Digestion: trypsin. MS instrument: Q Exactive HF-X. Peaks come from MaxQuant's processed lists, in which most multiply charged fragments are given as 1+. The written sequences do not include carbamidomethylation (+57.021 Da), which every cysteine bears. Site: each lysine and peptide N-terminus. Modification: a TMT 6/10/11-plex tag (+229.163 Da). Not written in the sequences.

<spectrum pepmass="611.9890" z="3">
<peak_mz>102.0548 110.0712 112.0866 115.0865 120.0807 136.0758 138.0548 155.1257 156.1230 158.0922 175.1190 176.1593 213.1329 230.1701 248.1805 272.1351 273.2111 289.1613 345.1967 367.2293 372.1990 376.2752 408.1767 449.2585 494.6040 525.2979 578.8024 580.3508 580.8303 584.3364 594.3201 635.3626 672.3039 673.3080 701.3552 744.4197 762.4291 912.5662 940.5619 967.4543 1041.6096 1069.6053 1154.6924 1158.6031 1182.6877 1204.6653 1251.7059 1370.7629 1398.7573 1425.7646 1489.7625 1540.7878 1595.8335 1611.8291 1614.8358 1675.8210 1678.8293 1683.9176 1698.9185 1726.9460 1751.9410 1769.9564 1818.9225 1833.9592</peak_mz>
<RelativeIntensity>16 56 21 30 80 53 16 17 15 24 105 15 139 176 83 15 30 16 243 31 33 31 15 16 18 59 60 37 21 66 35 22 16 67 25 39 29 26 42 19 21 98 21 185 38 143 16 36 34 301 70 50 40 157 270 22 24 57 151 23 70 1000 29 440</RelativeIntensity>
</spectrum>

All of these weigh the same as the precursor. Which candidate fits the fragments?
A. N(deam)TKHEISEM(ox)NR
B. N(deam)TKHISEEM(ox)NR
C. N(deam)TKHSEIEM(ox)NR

Chosen: A (N(deam)TKHEISEM(ox)NR).

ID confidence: secure, 99%
Explained peaks:
102.0548 immonium E
110.0712 immonium H
112.0866 immonium R-17
158.0922 y1-17
175.1190 y1
230.1701 cleaved tag
272.1351 y2-17
289.1613 y2
345.1967 b1
372.1990 y3-64
635.3626 b7^2+
701.3552 y6-64
912.5662 a4
940.5619 b4
967.4543 y8-64
1041.6096 a5
1069.6053 b5
1154.6924 a6
1182.6877 b6
1251.7059 b7-18
1370.7629 a8
1398.7573 b8
1425.7646 y10-64
1489.7625 y10
1595.8335 b10-64
1833.9592 precursor